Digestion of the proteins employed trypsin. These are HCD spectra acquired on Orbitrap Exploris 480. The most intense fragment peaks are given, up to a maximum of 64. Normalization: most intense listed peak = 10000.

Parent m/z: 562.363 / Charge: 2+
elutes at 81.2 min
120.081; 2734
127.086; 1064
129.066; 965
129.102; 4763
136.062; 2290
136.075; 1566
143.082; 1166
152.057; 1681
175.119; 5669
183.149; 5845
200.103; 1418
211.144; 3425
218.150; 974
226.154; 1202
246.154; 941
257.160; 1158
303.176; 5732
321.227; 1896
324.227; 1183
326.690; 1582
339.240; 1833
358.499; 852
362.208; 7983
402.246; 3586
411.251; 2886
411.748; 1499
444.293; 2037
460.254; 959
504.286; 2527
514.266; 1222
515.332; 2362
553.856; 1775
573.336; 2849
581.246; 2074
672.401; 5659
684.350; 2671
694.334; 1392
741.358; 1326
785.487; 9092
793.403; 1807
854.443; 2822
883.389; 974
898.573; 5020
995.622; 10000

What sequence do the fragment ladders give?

The precursor sits at m/z 562.363 with charge 2+, so the neutral mass is 1122.711 Da.

y ladder (C-terminus first), start = water + proton (19.018):
y1 175.119: +156.101 = R
y 444.293: +269.174 = a gap, perhaps L/I + R
y 573.336: +129.043 = E
y 672.401: +99.065 = V
y 785.487: +113.086 = L/I
y 898.573: +113.086 = L/I
y 995.622: +97.049 = P
What is left from the last y ion to MH+: 128.10 = K

The b-ion series, read from the N-terminus, with a start of 1.007 (one proton):
b2 226.154: +225.147 = a gap, perhaps K + P
b3 339.240: +113.086 = L/I

Reading, N- to C-terminus: KPLLVE[gap 269.174]R (unresolved stretches are given as masses). Any L could be I.

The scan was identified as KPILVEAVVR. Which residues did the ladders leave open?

AVV accounts for the 269.174 gap (calc. 269.174).
Its calculated mass is 1122.712 Da, and the precursor gives 1122.711.

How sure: confident
Marked peaks: {"y1": 175.119, "y4": 444.293, "y5": 573.336, "y6": 672.401, "y7": 785.487, "y8": 898.573, "y9": 995.622, "b2": 226.154, "b3": 339.240, "y2-NH3": 257.160, "b3-H2O": 321.227, "precursor-NH3 2+": 553.856, "int PIL": 324.227}